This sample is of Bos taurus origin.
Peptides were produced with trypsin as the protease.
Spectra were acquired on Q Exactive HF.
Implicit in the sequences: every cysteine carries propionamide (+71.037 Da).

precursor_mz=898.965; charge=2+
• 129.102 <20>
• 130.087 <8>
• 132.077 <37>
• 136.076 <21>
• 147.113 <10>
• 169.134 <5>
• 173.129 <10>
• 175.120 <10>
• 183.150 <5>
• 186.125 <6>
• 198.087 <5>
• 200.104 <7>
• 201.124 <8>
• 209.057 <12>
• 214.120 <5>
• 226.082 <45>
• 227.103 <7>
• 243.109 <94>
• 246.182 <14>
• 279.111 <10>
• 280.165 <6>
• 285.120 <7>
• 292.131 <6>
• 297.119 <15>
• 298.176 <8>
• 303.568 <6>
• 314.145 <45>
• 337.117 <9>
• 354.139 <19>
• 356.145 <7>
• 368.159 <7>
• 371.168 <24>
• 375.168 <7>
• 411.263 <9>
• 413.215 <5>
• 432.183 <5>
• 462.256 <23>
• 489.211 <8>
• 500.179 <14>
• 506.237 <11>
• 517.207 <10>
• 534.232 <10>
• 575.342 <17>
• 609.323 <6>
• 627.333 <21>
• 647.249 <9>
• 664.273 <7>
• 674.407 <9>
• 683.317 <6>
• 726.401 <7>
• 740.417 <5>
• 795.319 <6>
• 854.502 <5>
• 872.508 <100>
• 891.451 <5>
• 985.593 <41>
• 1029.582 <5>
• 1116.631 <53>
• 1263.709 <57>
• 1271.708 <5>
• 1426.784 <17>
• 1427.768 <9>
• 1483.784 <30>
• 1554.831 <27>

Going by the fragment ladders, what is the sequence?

For precursor m/z 898.965 and charge 2+: neutral mass 1795.915 Da.

The y series goes from the C-terminus, and its starting value is water plus a proton (19.018):
y1 147.113: +128.095 = K
y2 246.182: +99.069 = V
y4 462.256: +216.074 = possibly D + T, or E + S (order not shown)
y5 575.342: +113.086 = L/I
y6 674.407: +99.065 = V
y8 872.508: +198.101 = possibly P + T (order not shown)
y9 985.593: +113.085 = L/I
y10 1116.631: +131.038 = M
y11 1263.709: +147.078 = F
y12 1426.784: +163.075 = Y
y? 1554.831: +128.047 = possibly Q, or A + G (order not shown)
The gap from the last y ion to the whole peptide (MH+) is 242.09, which corresponds to possibly N + Q (order not shown)

Take a proton (1.007) as the start and read the b series from the N-terminus:
b2 243.109: +242.102 = possibly N + Q (order not shown)
b3 314.145: +71.036 = A
b4 371.168: +57.023 = G
b5 534.232: +163.064 = Y

What the steps support is {242.102}AGYFML{198.101}VL{216.074}VK; they leave the rest open. L stands for leucine or isoleucine, which have the same mass.

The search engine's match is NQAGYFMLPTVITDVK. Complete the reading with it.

242.102 Da is NQ, whose residues add up to 242.102.
198.101 Da is PT, whose residues add up to 198.100.
216.074 Da is TD, whose residues add up to 216.075.
Calculated mass 1795.918 Da; observed 1795.915 Da.

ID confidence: 0.99
Explained peaks: 872.508 y8, 243.109 b2, 1263.709 y11, 1116.631 y10, 226.082 b2-NH3, 314.145 b3, 985.593 y9, 1483.784 y13, 1554.831 y14, 371.168 b4, 462.256 y4, 627.333 internal PTVITD, 136.076 immonium Y, 129.102 y1-H2O, 354.139 b4-NH3, 575.342 y5, 1426.784 y12, 297.119 b3-NH3, 246.182 y2, 506.237 a5, 534.232 b5, 173.129 internal TV-CO, 147.113 y1, 517.207 b5-NH3, 411.263 internal LPTV, 674.407 y6, 298.176 internal PTV, 130.087 y1-NH3, 201.124 internal TV, 200.104 internal QA, 664.273 b6-NH3, 368.159 internal GYF, 795.319 b7-NH3, 280.165 internal PTV-H2O, 292.131 internal AGY, 854.502 y8-H2O